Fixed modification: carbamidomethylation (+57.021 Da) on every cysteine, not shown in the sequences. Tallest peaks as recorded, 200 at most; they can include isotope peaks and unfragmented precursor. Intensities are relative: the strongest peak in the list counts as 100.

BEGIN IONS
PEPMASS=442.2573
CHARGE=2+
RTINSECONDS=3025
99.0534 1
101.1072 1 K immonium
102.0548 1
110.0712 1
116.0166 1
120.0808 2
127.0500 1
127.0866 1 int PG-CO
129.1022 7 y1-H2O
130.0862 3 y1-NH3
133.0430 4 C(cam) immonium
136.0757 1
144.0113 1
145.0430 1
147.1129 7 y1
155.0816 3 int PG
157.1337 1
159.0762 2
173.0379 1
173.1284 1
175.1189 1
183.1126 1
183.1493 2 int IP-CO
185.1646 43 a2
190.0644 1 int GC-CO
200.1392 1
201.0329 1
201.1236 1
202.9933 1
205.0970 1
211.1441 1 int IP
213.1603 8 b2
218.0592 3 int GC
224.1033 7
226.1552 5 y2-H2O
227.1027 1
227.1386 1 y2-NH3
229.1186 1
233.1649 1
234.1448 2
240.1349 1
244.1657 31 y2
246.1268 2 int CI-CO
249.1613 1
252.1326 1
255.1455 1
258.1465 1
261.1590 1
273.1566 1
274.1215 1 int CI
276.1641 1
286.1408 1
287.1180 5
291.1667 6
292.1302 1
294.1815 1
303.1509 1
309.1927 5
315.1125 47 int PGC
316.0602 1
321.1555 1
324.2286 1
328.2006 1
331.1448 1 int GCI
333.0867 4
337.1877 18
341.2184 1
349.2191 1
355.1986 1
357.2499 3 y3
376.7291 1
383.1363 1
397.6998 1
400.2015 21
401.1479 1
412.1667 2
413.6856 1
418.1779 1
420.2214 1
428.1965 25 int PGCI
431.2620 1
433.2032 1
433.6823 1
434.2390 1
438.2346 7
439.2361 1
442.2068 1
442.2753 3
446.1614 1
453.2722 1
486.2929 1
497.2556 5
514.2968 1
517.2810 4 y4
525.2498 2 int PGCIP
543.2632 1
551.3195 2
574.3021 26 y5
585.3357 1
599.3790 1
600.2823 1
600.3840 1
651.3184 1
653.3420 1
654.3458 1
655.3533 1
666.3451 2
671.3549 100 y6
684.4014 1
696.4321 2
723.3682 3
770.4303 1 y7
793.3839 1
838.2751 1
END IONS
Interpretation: LVPGCIPK
Conf.: 0.99
Modifications: only the fixed ones
Explained intensity: 71%
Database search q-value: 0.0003
Protein match: Calponin (g.21013, A0A1B6GRM7)
Precursor neutral mass: 882.500 Da
Order not shown by the fragments: none

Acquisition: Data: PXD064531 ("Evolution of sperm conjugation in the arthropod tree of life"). Protease: trypsin. Data acquired on Orbitrap Fusion Lumos.